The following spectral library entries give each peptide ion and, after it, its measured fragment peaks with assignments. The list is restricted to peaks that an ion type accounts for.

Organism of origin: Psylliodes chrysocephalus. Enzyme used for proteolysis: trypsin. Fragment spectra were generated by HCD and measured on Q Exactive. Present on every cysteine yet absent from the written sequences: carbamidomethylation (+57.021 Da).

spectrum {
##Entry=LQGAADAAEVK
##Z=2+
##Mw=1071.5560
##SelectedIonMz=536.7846
            m/z  Intensität (%)       Zuordnung
===============================================
          84.08               4  K-NH3 immonium
          86.10             100    L/I immonium
          88.04               4      D immonium
         129.10              12          y1-H2O
         130.09               3          y1-NH3
         147.11              15              y1
         186.09               3         int(QG)
         201.09               3         int(AE)
         214.15               6              a2
         225.12              35          b2-NH3
         242.15              59              b2
         246.18              12              y2
         258.11               2        int(AAD)
         272.12               3        int(AAE)
         299.17              13              b3
         357.21               3          y3-H2O
         375.22               7              y3
         471.24              24      y10-H2O 2+
         480.24               5          y10 2+
         517.30              18              y5
         632.32              14              y6
         774.40               8              y8
         831.42              90              y9
         942.45              12         y10-NH3
}
Reliability: 0.99